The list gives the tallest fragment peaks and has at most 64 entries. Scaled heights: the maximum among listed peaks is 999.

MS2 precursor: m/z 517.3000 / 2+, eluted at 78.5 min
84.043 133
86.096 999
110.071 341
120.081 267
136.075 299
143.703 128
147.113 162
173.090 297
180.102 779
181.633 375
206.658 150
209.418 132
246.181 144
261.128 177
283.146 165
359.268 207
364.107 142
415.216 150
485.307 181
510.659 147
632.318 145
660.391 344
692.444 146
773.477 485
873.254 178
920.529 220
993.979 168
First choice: IM(+15.99)LSDVLVK
How sure: almost certain, 99%
Chemical formula: C46H84N10O14S; Calculated mass: 1032.5889 Da; Precursor error: -3.4 ppm; Order taken from the database: S4-V6
Peak annotations: [(86.096, "imm(L/I)"), (147.113, "y1"), (246.181, "y2"), (261.128, "b2"), (359.268, "y3"), (415.216, "int(LSDV)"), (485.307, "parent-CH4SO++"), (660.391, "y6"), (773.477, "y7"), (920.529, "y8")]

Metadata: The material is from Arabidopsis thaliana. Immunoprecipitation of tagged DCS proteins, on-bead Lys-C/trypsin digestion, StageTip cleanup; Easy-nLC 1200 with a 35 cm C18 column, 75 min gradient; Orbitrap Eclipse DDA with HCD fragmentation and ion-trap MS2. Sample details: genotype: DCS2 overexpression (YFP tag); treatment: immunoprecipitation bait DCS2 (YFP tag). The sample was digested using trypsin. Fragmentation | HCD.